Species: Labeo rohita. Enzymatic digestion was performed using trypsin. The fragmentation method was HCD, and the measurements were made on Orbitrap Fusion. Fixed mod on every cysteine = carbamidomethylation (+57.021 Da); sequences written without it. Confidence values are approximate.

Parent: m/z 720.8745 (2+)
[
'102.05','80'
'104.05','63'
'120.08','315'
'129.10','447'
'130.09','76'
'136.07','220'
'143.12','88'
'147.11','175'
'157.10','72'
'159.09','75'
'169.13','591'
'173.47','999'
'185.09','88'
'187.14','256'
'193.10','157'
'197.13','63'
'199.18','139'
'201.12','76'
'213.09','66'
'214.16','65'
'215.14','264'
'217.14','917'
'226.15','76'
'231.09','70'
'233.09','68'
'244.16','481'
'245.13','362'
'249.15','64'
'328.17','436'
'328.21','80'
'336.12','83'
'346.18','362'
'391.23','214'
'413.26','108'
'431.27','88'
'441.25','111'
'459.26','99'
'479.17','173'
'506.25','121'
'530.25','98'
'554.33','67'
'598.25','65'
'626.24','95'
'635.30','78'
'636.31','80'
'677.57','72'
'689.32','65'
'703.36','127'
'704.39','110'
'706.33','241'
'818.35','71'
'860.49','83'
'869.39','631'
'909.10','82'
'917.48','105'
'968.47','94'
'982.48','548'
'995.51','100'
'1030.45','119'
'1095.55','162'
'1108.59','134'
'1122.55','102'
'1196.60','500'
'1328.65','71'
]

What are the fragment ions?
147.11 = y1 | 244.16 = y2 | 391.23 = y3 | 506.25 = y4 | 635.30 = y5 | 706.33 = y6 | 869.39 = y7 | 982.48 = y8 | 1095.55 = y9 | 1196.60 = y10 | 245.13 = b2 | 346.18 = b3 | 459.26 = b4 | 129.10 = y1-H2O | 130.09 = y1-NH3 | 226.15 = y2-H2O | 328.17 = b3-H2O | 441.25 = b4-H2O | 554.33 = b5-H2O | 917.48 = b8-H2O | 217.14 = a2 | 187.14 = int TL-CO | 197.13 = int TL-H2O | 215.14 = int TL | 233.09 = int MT | 479.17 = int YAED | 102.05 = E immonium | 104.05 = M immonium | 120.08 = F immonium | 136.07 = Y immonium

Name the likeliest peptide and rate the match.
IMTLIYAEDFPK, probability 0.99

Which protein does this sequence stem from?
Amine sulfotransferase (H4Q32_000463, A0ABQ8LIF9), residues 902 to 913.

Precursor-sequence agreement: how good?
The mass error is -1.8 ppm, as the calculated m/z is 720.8758.

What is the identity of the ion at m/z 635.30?
m/z 635.30 is labelled y5, which refers to the last 5 residues (EDFPK), charge 1+.